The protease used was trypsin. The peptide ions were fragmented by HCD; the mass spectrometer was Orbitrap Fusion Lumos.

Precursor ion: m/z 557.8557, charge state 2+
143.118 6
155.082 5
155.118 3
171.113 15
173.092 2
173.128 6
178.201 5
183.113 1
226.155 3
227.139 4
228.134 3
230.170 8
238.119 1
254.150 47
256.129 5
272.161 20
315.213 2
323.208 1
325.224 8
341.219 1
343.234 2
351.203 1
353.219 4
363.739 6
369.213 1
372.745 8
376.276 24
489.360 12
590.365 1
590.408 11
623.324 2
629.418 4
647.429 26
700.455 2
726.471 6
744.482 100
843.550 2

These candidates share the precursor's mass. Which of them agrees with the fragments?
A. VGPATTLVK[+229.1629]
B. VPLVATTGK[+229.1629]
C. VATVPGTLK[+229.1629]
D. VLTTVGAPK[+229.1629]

Choice C, VATVPGTLK[+229.1629]. Ion matches (b and y): 2 for A, 1 for B, 9 for C and 2 for D.

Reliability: confident
Labelled peaks:
143.118 a2
155.082 int. PG
171.113 b2
173.092 int. AT
230.170 whole tag
238.119 int. PGT-H2O
254.150 b3-H2O
256.129 int. PGT
272.161 b3
315.213 y4-H2O 2+
353.219 b4-H2O
363.739 y5-H2O 2+
369.213 int. ATVP
372.745 y5 2+
376.276 y1
489.360 y2
590.408 y3
629.418 y4-H2O
647.429 y4
726.471 y5-H2O
744.482 y5
843.550 y6